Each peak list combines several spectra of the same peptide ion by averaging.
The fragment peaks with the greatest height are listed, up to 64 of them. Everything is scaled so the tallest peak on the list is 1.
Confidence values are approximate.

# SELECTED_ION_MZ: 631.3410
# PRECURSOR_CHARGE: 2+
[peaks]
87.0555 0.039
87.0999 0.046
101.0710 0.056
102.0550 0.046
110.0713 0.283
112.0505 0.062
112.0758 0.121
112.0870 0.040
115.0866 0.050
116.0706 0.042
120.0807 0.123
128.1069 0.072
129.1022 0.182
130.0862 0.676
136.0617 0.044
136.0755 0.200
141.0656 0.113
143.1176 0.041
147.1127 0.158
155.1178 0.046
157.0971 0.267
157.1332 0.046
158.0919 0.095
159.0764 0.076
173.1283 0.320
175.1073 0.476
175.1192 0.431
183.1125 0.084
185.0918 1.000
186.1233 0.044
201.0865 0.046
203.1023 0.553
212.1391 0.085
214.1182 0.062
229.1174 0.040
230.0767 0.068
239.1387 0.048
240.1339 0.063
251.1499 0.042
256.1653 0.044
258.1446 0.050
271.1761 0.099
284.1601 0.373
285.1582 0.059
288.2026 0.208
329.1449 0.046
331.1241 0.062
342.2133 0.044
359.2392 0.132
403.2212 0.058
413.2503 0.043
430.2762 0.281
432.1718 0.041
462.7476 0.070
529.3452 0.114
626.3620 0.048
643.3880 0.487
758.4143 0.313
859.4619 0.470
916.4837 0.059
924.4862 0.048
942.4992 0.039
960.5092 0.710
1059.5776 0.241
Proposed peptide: TTVTTDNVAALR 99%
Mods: none | Chemical formula: C52H92N16O20 | Backbone bonds with an ion: 10 of 11
Peak labels:
imm. N	87.06
imm. R-NH3	112.09
y1-NH3	158.09
a2	175.11
y1	175.12
b2-H2O	185.09
internal-NV-CO	186.12
b2	203.10
internal-NV	214.12
internal-DN	230.08
internal-AAL	256.17
y2-NH3	271.18
b3-H2O	284.16
internal-NVA	285.16
y2	288.20
internal-DNV	329.14
internal-TDN	331.12
y3-NH3	342.21
y3	359.24
b4	403.22
y4-NH3	413.25
y4	430.28
internal-TTDN	432.17
y5	529.35
y6-NH3	626.36
y6	643.39
y7	758.41
y8	859.46
y9-H2O	942.50
y9	960.51
y10	1059.58

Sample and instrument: The analysed material came from Escherichia coli. Fragmentation | HCD.